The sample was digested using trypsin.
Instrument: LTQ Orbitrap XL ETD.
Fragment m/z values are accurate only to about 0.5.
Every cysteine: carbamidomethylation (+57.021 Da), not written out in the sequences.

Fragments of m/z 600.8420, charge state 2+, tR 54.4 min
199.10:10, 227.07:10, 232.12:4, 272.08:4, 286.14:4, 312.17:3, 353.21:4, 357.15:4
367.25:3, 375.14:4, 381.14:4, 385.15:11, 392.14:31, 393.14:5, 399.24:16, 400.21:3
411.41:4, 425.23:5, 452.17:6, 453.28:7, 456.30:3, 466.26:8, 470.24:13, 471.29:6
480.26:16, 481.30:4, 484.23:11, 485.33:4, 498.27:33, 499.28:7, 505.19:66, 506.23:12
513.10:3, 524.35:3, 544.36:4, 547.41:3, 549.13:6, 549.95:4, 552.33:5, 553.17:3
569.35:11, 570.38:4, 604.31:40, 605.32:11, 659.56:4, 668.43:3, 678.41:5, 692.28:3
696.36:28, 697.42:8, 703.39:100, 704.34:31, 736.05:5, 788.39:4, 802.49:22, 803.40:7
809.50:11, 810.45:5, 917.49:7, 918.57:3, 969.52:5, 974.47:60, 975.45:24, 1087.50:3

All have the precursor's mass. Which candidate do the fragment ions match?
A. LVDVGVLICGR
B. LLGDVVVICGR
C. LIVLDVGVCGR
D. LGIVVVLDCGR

Best fit: B
Count the b and y ions that match: 9 for A, 16 for B, 8 for C and 7 for D.

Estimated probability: 0.99
Peak identities:
mz,ion
232.12,y2
392.14,y3
505.19,y4
604.31,y5
703.39,y6
802.49,y7
917.49,y8
974.47,y9
1087.50,y10
544.36,y10++
227.07,b2
399.24,b4
498.27,b5
696.36,b7
809.50,b8
969.52,b9
375.14,y3-NH3
381.14,b4-H2O
480.26,b5-H2O
678.41,b7-H2O
199.10,a2
470.24,a5
569.35,a6
668.43,a7
393.14,y3 M+1
400.21,b4 M+1
481.30,b5-H2O M+1
499.28,b5 M+1
506.23,y4 M+1
605.32,y5 M+1
697.42,b7 M+1
704.34,y6 M+1
803.40,y7 M+1
810.45,b8 M+1
918.57,y8 M+1
975.45,y9 M+1